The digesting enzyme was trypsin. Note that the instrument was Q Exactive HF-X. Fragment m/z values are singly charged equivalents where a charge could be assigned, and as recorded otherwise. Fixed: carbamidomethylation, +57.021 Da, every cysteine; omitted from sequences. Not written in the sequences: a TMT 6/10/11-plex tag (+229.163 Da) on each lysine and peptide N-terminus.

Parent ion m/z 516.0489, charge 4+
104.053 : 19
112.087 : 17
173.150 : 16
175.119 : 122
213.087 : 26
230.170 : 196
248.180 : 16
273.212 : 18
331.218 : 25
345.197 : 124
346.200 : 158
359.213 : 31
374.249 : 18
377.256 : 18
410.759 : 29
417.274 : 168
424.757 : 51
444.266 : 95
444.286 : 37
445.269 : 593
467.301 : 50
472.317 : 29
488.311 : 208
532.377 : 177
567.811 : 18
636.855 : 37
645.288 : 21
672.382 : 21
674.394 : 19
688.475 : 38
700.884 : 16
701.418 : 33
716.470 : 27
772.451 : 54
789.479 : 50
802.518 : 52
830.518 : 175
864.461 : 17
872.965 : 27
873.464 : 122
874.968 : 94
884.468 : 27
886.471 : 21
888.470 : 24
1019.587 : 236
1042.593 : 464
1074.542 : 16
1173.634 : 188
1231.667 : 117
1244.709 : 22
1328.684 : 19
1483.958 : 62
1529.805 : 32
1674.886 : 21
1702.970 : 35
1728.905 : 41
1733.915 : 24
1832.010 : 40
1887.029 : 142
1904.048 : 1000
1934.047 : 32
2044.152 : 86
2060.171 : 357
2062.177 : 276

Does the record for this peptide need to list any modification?
None.

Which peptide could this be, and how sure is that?
EKNPDMVAGEKR
Reliability: 0.99

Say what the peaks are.
175.119 y1 +R
532.377 y2 +K
789.479 y5 +AGE
1019.587 y7 +MV
567.811 y8++ +D
1231.667 y9 +P
1702.970 y11 +KN
359.213 b1 +E
716.470 b2 +K
830.518 b3 +N
1042.593 b5 +PD
1173.634 b6 +M
636.855 b7++ +V
700.884 b9++ +AG
1529.805 b10 +E
701.418 y4-NH3
772.451 y5-NH3
1328.684 y10-NH3
688.475 a2
802.518 a3
104.053 imm. M
112.087 imm. R-NH3
230.170 cleaved tag